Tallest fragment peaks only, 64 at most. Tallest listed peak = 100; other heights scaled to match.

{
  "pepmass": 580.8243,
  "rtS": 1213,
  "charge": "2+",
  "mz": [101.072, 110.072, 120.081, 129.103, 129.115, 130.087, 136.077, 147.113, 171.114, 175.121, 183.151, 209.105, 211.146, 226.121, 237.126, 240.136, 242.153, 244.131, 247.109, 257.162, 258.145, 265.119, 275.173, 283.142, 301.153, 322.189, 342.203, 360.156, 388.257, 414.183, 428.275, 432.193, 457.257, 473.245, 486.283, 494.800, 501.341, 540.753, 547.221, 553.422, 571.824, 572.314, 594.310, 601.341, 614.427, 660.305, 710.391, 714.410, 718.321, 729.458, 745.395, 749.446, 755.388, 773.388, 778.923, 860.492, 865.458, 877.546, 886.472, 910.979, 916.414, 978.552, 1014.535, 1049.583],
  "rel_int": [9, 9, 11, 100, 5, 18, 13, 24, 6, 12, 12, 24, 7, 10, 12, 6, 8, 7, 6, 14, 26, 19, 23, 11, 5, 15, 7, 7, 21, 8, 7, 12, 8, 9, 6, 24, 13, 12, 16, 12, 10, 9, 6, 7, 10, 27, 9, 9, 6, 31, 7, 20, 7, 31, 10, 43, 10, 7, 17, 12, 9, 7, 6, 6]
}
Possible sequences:
1) GDKMDIIIQK	0.99
Modified residues: none | Monoisotopic mass: 1159.6271 Da | Precursor mass error: +6.0 ppm | Bonds covered: 8 of 9 | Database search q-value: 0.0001 | Observed mass: 1159.634 Da | Stretches of unproven order: G1-D2
Assigned peaks: 147.113: y1, 275.173: y2, 388.257: y3, 501.341: y4, 614.427: y5, 729.458: y6, 860.492: y7, 494.800: y8(2+), 301.153: b3, 432.193: b4, 547.221: b5, 660.305: b6, 773.388: b7, 886.472: b8, 1014.535: b9, 129.103: y1-18, 130.087: y1-17, 257.162: y2-18, 258.145: y2-17, 486.283: y8-17(2+), 283.142: b3-18, 414.183: b4-18, 745.395: a7, 571.824: precursor-18(2+), 572.314: precursor-17(2+), 242.153: int IQ, 244.131: int DK, 342.203: int DII, 473.245: int MDII, 101.072: imm Q
Likely co-fragmented peptide: AHLPATTALGTIHPQGR (3+), giving 175.121: y1, 209.105: b2, 322.189: b3, 457.257: y4, 594.310: y5, 978.552: y9, 1049.583: y10

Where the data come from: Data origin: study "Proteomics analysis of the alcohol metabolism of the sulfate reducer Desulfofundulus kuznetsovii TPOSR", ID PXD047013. Organism(s): Desulfofundulus sp. TPOSR. Sample conditions: strain: TPOSR (DSM 110707); genome: GCF_011393055.1; material: cells; treatment: lactate (20 mM) as electron donor; time: mid-exponential phase. Enzyme used for proteolysis: trypsin. The measurements used Orbitrap Exploris 480 as the mass spectrometer and HCD for fragmentation.